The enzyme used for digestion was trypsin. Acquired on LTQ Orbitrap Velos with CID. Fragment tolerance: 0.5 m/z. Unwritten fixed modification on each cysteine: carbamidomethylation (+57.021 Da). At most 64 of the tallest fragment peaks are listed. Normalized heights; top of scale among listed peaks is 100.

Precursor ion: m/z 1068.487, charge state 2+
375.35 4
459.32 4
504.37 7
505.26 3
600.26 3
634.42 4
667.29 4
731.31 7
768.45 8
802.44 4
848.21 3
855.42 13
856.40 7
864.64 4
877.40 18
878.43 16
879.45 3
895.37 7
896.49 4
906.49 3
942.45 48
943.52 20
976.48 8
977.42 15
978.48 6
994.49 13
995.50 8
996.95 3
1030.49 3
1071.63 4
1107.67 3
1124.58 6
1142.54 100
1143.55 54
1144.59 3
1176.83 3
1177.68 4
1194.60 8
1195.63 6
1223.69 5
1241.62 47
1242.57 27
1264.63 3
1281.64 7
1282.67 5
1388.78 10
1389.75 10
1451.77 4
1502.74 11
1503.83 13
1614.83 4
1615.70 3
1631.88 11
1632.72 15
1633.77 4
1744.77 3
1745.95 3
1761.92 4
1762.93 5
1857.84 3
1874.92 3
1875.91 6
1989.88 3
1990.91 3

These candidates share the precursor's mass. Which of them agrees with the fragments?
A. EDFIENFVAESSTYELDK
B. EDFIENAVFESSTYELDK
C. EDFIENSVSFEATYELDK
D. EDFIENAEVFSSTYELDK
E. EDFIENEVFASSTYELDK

The answer is A.

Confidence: 99%
Fragment annotation:
ion	m/z
y3	375.35
y4	504.37
b4	505.26
b5	634.42
y5	667.29
b6-NH3	731.31
y6	768.45
y7	855.42
y7 iso1	856.40
b7-H2O	877.40
b7	895.37
b7 iso1	896.49
y8	942.45
y8 iso1	943.52
b8-H2O	976.48
b8-NH3	977.42
b8-NH3 iso1	978.48
b8	994.49
b8 iso1	995.50
y9	1071.63
y10-H2O	1124.58
y10	1142.54
y10 iso1	1143.55
b10-NH3	1177.68
b10	1194.60
b10 iso1	1195.63
y11-H2O	1223.69
y11	1241.62
y11 iso1	1242.57
b11-NH3	1264.63
b11	1281.64
b11 iso1	1282.67
y12	1388.78
y12 iso1	1389.75
b13-H2O	1451.77
y13	1502.74
y14	1631.88
b14	1632.72
b14 iso1	1633.77
b15	1761.92
b15 iso1	1762.93
b16-NH3	1857.84
b17	1989.88
b17 iso1	1990.91